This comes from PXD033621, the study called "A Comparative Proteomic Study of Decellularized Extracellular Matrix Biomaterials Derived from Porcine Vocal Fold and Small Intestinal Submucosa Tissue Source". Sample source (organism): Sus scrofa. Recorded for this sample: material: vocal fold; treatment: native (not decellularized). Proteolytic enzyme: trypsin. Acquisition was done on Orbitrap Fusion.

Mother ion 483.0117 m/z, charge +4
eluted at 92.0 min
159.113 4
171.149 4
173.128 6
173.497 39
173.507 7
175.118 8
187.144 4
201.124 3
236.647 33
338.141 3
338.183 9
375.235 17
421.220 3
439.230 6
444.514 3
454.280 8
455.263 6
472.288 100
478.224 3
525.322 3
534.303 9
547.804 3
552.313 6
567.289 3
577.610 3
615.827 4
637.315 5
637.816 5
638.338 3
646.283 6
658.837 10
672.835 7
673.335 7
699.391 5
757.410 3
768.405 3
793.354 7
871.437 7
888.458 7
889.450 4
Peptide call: SIHTLFGDKLC[+58.0055]AIPSLR, 0.99
Modified residues: carboxymethylation on C11
Molecular formula: C86H141N23O25S
Calculated monoisotopic mass: 1928.0190 Da
Precursor error: -0.7 ppm
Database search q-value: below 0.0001
Stretches of unproven order: S1-I2, G7-D8, K9-C11, S15-L16
Identified fragments: 175.12 y1 | 375.24 y3 | 472.29 y4 | 236.65 y4^2 | 615.83 y11^2 | 201.12 b2 | 338.18 b3 | 439.23 b4 | 552.31 b5 | 699.39 b6 | 871.44 b8 | 637.32 b11^2 | 672.84 b12^2 | 454.28 y4-H2O | 455.26 y4-NH3 | 421.22 b4-H2O | 534.30 b5-H2O | 547.80 b10-H2O^2 | 173.13 a2 | 637.82 b11^2 M+1 | 673.34 b12^2 M+1